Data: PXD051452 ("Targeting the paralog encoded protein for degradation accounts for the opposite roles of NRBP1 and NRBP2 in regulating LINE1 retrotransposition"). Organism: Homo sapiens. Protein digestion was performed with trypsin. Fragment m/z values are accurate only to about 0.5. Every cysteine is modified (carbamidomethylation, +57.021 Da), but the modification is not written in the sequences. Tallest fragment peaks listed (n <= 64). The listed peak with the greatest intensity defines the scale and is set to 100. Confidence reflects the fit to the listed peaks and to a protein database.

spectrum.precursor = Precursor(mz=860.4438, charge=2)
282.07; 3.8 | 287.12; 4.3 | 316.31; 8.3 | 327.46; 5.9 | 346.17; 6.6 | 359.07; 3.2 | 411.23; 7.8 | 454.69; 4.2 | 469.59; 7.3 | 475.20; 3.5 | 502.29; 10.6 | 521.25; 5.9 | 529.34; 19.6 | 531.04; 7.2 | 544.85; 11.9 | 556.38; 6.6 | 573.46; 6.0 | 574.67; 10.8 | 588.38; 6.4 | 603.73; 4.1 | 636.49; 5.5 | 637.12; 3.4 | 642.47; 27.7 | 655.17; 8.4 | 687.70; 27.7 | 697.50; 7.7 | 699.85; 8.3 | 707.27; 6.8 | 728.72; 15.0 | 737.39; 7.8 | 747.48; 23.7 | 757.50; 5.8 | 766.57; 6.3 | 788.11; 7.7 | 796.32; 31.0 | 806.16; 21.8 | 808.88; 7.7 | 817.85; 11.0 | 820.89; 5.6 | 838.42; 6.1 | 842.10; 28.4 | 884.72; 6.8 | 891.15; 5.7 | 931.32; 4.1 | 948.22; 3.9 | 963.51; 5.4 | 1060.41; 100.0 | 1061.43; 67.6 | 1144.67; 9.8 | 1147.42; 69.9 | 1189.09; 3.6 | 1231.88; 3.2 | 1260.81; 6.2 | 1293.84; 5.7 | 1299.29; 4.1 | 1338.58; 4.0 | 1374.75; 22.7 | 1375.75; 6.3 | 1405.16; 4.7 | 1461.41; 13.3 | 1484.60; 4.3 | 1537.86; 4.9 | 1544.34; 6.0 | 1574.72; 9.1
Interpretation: VFVGGLSPDTSEE(me)QIK
Reliability: tentative, 55%
Lower-ranked matches: VFVGGLSPDTSE(me)EQIK [doubtful, 25%]; other [doubtful, 20%]
Localization is not certain.
Precursor neutral mass: 1718.873 Da
Annotated peaks (first sequence): 346.17 is b3, 574.67 is y10^2, 687.70 is y13^2, 737.39 is y14^2, 747.48 is y6, 963.51 is y8, 1060.41 is y9, 1061.43 is y9 13C, 1147.42 is y10, 1374.75 is y13, 1375.75 is y13 13C